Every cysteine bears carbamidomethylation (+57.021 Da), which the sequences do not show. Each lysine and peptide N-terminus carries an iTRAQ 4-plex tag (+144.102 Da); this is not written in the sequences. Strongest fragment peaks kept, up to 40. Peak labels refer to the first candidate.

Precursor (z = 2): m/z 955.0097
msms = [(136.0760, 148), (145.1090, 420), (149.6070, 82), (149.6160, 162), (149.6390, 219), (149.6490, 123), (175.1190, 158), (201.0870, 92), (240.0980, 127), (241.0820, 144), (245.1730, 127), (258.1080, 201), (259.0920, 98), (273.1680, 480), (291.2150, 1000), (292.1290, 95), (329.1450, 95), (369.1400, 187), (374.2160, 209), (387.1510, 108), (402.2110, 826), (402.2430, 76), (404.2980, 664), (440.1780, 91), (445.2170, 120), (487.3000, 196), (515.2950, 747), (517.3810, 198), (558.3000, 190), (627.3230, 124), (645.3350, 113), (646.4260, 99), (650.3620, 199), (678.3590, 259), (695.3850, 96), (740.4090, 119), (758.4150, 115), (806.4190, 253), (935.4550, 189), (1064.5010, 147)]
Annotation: y1 = 291.2150, y2 = 404.2980, y3 = 517.3810, y4 = 646.4260, b1 = 273.1680, b2 = 402.2110, b3 = 515.2950, b4 = 678.3590, b5 = 806.4190, b6 = 935.4550, b7 = 1064.5010, a1 = 245.1730, a2 = 374.2160, a3 = 487.3000, a4 = 650.3620, internal-AE = 201.0870, internal-QE-H2O = 240.0980, internal-EE-H2O = 241.0820, internal-QE = 258.1080, internal-EE = 259.0920, internal-YQ = 292.1290, internal-EQA = 329.1450, internal-QEE-H2O = 369.1400, internal-QEE = 387.1510, immonium Y = 136.0760, intact tag = 145.1090
ID: QELYQEEQAEIIK
Conf.: 99%
Could also be: none found
Modifications: only the fixed ones
Elemental formula: C79[13C]6H137N19[15N]2O28
Intensity explained: 80%
Cleavages seen: 11 of 12
Protein: Meiosis-specific nuclear structural protein 1 (Mns1, Q61884)

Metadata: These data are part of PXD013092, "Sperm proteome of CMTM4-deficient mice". The sample material stems from Mus musculus. Experimental condition: material: sperm; itraq mix: Cmtm4 knockout and wild type. For digestion, trypsin was used. These spectra were measured on Q Exactive.